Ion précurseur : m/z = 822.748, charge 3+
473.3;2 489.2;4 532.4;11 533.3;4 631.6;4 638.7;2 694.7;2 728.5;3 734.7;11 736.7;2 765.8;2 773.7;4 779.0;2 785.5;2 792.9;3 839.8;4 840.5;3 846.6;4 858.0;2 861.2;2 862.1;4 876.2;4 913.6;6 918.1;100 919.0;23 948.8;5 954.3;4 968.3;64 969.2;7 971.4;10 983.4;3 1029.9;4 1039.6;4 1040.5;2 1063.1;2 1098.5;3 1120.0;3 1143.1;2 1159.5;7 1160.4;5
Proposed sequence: [+57.0215]-FDGALNVDLTEFQTNLVPYPR
Match confidence: 0.10
Lower-ranked matches: FDGALNVDLTE[+57.0215]FQTNLVPYPR, 0.10; FD[+57.0215]GALNVDLTEFQTNLVPYPR, 0.10; FDGALNVD[+57.0215]LTEFQTNLVPYPR, 0.05
Observed mass: 2465.222 Da
Labelled peaks (best match): {"532.4": "y4", "533.3": "y4 isotope", "840.5": "y7-H2O", "862.1": "b15^2+", "918.1": "b16^2+", "968.3": "b17^2+"}

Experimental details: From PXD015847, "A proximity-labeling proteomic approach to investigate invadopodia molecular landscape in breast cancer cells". The sample material stems from Homo sapiens. Experimental condition: strain: MDA-MB-231; material: cells; extract: avidin pulldown of biotinylated proteins. The digesting enzyme was trypsin. The instrument was LTQ Orbitrap Velos. Fragments were measured at unit resolution, so match them within 0.5 m/z.